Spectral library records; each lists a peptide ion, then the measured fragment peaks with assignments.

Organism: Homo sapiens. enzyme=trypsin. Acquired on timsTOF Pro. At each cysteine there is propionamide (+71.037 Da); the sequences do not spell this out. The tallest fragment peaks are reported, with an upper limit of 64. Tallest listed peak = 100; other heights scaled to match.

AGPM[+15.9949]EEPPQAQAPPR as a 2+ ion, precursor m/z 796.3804
226.12	10	b3
369.23	12	y3
373.16	7	b4
396.16	6	?
420.19	7	?
439.17	6	?
440.26	26	y4
484.19	7	b5-H2O
502.20	17	b5
503.18	22	internal PM[+15.9949]EE
523.28	6	?
532.21	6	?
549.24	7	?
550.20	6	?
560.20	6	?
567.25	13	b6-CH4SO
568.33	9	y5
581.22	6	?
595.06	5	?
600.72	6	?
603.24	5	?
613.23	17	b6-H2O
614.23	17	?
631.24	73	b6
639.36	6	y6
651.80	10	?
661.34	13	?
668.82	9	?
669.35	9	?
680.26	10	?
683.31	6	?
701.36	7	?
701.86	11	?
723.85	5	y13-NH3++
729.86	5	?
732.34	5	?
732.36	39	y13++
735.12	5	?
740.36	6	?
746.82	6	?
747.88	5	?
764.38	13	parent-CH4SO++
768.35	7	?
771.88	7	?
773.30	6	?
788.35	18	?
789.33	6	?
789.41	20	?
789.87	5	?
790.32	13	?
798.88	6	?
800.39	13	?
915.42	6	?
917.46	8	?
961.52	100	y9
1045.52	6	?
1090.56	18	y10
1090.58	5	?
1152.48	5	b11
1158.57	7	?
1173.57	10	?
1219.60	10	y11
1224.53	8	?
1306.66	5	?
Confidence in the match: 95%

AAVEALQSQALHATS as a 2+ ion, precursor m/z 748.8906
239.85	13	?
242.15	35	b3
300.15	17	?
308.16	10	?
325.16	13	?
343.16	22	?
343.20	10	a4
353.19	9	b4-H2O
371.19	48	b4
397.21	17	?
414.24	15	a5
415.19	69	y4
416.19	11	?
426.27	10	?
439.26	11	?
440.27	10	?
442.23	46	b5
455.71	10	?
456.25	28	?
484.28	27	?
510.31	15	?
527.32	11	a6
528.28	34	y5
537.28	29	?
553.30	11	?
555.31	48	b6
557.32	15	?
564.29	11	?
570.29	11	?
571.26	10	?
580.32	18	?
599.31	25	y6
608.32	23	?
612.34	14	?
659.84	10	?
665.34	14	?
665.36	11	b7-H2O
669.84	14	?
683.37	19	b7
709.37	17	y7-H2O
711.34	19	?
711.37	16	?
727.38	28	y7
752.36	12	?
796.40	25	y8-H2O
814.41	100	y8
837.43	15	?
838.43	16	?
849.45	22	?
899.46	13	?
907.42	23	?
920.49	17	?
925.44	29	y9-NH3
942.46	50	y9
1037.54	16	y10-H2O
1049.54	14	?
1055.55	84	y10
1099.56	18	?
1108.57	14	y11-H2O
1126.59	52	y11
1127.60	11	?
1128.60	20	?
1255.63	24	y12
1256.61	18	?
Confidence in the match: 99%

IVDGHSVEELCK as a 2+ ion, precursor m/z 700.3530
284.20	19	?
308.17	21	?
309.15	13	?
321.16	52	y2
326.14	66	?
344.15	29	?
397.15	27	internal DGHS
398.28	21	?
399.19	15	?
425.20	32	?
430.20	16	?
434.25	28	y3
443.21	18	?
493.24	19	?
494.28	50	a5
508.75	17	?
518.71	14	?
522.22	16	?
522.27	37	b5
523.28	14	?
536.76	45	y9++
538.30	26	?
546.29	32	?
555.69	14	?
556.29	35	?
560.21	25	?
563.29	36	y4
565.29	13	?
581.78	14	?
585.27	15	y10-H2O++
594.27	53	y10++
594.77	59	y10++ iso1
595.22	27	?
604.79	16	?
609.29	25	b6
609.31	19	?
643.81	25	y11++
644.31	36	y11++ iso1
649.30	19	?
675.34	44	?
686.80	17	?
691.35	45	parent-H2O++
691.84	46	parent-NH3++
692.80	49	?
693.33	50	?
702.34	80	?
746.36	96	?
754.31	20	?
790.38	18	?
791.40	34	y6
838.42	22	?
845.44	100	?
852.35	15	?
878.42	85	y7
879.44	25	?
958.52	75	?
966.45	45	b9
1015.48	26	y8
1072.51	19	y9
1073.51	19	y9 iso1
1079.54	26	b10
1187.54	35	y10
1188.53	27	?
1266.60	16	?
Confidence in the match: 99%

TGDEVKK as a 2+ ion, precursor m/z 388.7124
245.08	3	internal DE
255.06	4	?
256.10	4	b3-H2O
257.20	4	y2-H2O
260.07	3	?
267.11	3	?
274.10	10	b3
275.22	9	?
302.10	26	internal GDE
316.13	5	?
337.63	3	?
344.14	4	?
351.15	3	?
355.68	4	?
358.22	4	?
358.63	3	?
358.66	3	?
366.18	4	?
367.18	5	?
367.64	3	?
374.28	14	y3
376.16	4	?
379.71	5	parent-H2O++
399.18	4	?
401.17	4	?
402.18	5	?
403.14	7	b4
421.06	3	?
426.22	3	?
431.23	7	?
444.73	3	?
457.19	5	?
467.31	4	?
473.22	3	?
474.22	6	?
483.29	3	?
488.32	4	?
489.33	3	?
490.26	4	?
503.32	23	y4
513.12	3	?
529.26	7	?
530.26	5	?
543.19	3	?
547.27	4	?
566.28	3	?
579.28	5	?
588.41	4	?
601.31	3	y5-NH3
602.34	3	?
618.35	61	y5
631.32	4	?
643.40	3	?
657.34	3	?
657.36	7	y6-H2O
658.35	3	?
675.37	100	y6
677.37	5	?
679.30	3	?
710.35	6	?
716.32	8	?
776.42	9	parent
815.40	3	?
850.52	4	?
Confidence in the match: 90%

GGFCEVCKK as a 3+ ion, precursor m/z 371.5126
236.04	11	?
246.15	8	?
257.20	8	?
272.04	14	?
274.12	12	internal VC
282.58	9	?
284.48	9	y6+++
286.12	7	?
294.13	12	?
303.15	10	internal CK
304.10	14	internal CE
312.15	8	?
333.50	10	y7+++
339.19	8	y5++
355.69	8	?
363.21	9	?
369.19	8	?
376.14	9	?
381.13	10	?
385.06	8	?
385.15	13	internal CEV-H2O
387.21	7	?
387.64	8	?
391.19	10	?
396.66	8	?
397.19	8	?
399.20	11	?
400.14	8	?
403.17	13	internal CEV
405.13	9	?
417.70	22	y6-NH3++
418.20	24	y6-NH3++ iso1
426.21	48	y6++
431.25	10	y3-H2O
432.16	7	?
442.24	10	?
443.28	9	?
449.25	100	y3
457.74	11	?
461.25	22	?
487.27	7	?
487.28	8	?
499.75	23	y7++
502.23	11	?
509.07	7	?
531.26	11	internal EVCK
548.33	55	y4
550.32	13	?
554.17	10	?
555.25	10	?
571.29	9	?
577.20	9	?
595.33	9	?
641.30	8	?
659.36	15	y5-H2O
677.37	74	y5
686.38	8	?
713.37	8	?
723.32	10	?
731.38	33	?
732.37	7	?
851.40	37	y6
851.42	15	?
870.39	7	?
Confidence in the match: 99%

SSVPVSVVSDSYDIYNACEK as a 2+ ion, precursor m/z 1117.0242
266.15	9	internal SVP-H2O
284.16	5	internal SVP
383.23	6	?
425.22	5	?
450.20	21	y3
452.25	20	b5-H2O
470.26	6	b5
482.30	14	internal PVSVV
494.27	5	?
521.24	20	y4
538.26	5	?
539.27	12	b6-H2O
557.29	7	b6
557.31	5	?
569.33	9	internal PVSVVS
619.26	5	?
620.34	16	?
621.36	5	?
629.36	5	?
635.28	52	y5
637.28	12	?
638.35	62	b7-H2O
639.38	6	?
650.39	5	?
656.37	28	b7
684.35	11	?
727.43	5	a8
737.42	36	b8-H2O
753.38	6	?
755.43	47	b8
755.46	5	?
756.42	5	?
771.41	5	?
798.34	45	y6
824.45	10	b9-H2O
826.46	5	?
842.46	18	b9
886.41	5	?
911.44	12	y7
952.90	6	?
957.48	14	b10
969.34	5	?
972.94	6	?
972.96	6	?
980.45	100	y17++
983.96	6	?
1026.45	30	y8
1029.98	7	y18++
1030.00	5	?
1096.47	5	?
1108.51	18	parent-NH3++
1109.00	7	?
1119.45	6	?
1119.55	57	?
1189.52	6	y9
1189.56	6	b12-H2O
1201.47	5	?
1276.57	11	y10
1277.54	8	?
1322.61	5	b13
1392.60	7	?
1478.60	21	y12
1577.67	16	y13
1599.75	6	?
Confidence in the match: 99%